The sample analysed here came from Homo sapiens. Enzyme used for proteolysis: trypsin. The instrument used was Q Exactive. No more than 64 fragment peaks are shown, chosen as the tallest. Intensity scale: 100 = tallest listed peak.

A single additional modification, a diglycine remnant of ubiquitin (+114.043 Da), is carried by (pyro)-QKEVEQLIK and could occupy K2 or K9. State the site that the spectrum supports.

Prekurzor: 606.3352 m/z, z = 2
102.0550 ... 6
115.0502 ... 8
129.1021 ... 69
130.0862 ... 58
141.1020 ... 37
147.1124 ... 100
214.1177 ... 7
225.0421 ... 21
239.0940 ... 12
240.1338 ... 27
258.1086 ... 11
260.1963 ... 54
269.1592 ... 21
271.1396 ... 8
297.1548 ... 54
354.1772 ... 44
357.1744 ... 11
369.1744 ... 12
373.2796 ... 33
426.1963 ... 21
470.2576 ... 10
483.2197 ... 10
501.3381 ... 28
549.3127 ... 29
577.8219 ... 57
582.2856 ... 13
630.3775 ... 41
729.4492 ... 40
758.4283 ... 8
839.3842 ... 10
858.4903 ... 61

Position of the modification: K2. Written out: (pyro)-QK(gg)EVEQLIK. The assignment to K2 agrees with y1 at 147.1124, y2 at 260.1963 and y7 at 858.4903, while the assignment to K9 does not.

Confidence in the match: 0.99
Peak labels: 147.1124 -> y1; 260.1963 -> y2; 373.2796 -> y3; 501.3381 -> y4; 630.3775 -> y5; 729.4492 -> y6; 858.4903 -> y7; 354.1772 -> b2; 483.2197 -> b3; 582.2856 -> b4; 839.3842 -> b6; 129.1021 -> y1-H2O; 130.0862 -> y1-NH3; 258.1086 -> internal-EQ; 357.1744 -> internal-VEQ; 470.2576 -> internal-VEQL; 102.0550 -> Imm-E